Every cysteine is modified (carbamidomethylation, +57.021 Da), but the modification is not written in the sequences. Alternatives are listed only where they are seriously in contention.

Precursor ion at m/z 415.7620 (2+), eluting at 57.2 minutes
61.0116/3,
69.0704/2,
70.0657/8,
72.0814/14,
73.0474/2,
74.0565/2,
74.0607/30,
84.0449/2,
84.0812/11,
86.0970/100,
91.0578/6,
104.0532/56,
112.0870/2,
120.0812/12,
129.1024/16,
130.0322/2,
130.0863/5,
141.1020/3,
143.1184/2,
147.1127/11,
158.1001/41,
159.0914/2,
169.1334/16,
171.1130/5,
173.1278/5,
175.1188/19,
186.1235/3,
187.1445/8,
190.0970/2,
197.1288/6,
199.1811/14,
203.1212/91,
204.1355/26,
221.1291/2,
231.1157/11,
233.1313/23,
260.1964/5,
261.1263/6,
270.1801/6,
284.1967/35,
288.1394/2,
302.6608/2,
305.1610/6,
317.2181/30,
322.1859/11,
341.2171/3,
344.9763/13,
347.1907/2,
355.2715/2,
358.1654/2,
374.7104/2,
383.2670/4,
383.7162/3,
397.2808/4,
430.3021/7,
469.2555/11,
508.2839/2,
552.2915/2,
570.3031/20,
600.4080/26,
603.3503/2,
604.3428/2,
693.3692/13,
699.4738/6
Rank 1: MVGLIIGK
Est. probability: 99%
Modified residues: none; Elemental formula: C38H71N9O9S; Share of listed intensity explained: 60%; Bond coverage: 7 of 7; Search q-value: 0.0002; Measured neutral mass: 829.509 Da; Order taken from the database: none
Peaks accounted for: 147.1127 -> y1, 204.1355 -> y2, 317.2181 -> y3, 430.3021 -> y4, 600.4080 -> y6, 699.4738 -> y7, 231.1157 -> b2, 288.1394 -> b3, 129.1024 -> y1-H2O, 130.0863 -> y1-NH3, 186.1235 -> y2-H2O, 203.1212 -> a2, 143.1184 -> int. GL-CO, 171.1130 -> int. GL, 270.1801 -> int. VGL, 284.1967 -> int. GLI, 383.2670 -> int. VGLI, 397.2808 -> int. GLII, 72.0814 -> Imm-V, 84.0812 -> Imm-K-NH3, 86.0970 -> Imm-L/I, 104.0532 -> Imm-M

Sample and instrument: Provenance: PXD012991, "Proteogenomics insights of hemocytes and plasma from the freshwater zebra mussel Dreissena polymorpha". Species: Dreissena polymorpha. Digestion of the proteins employed trypsin. Measurements were performed with Q Exactive as the instrument.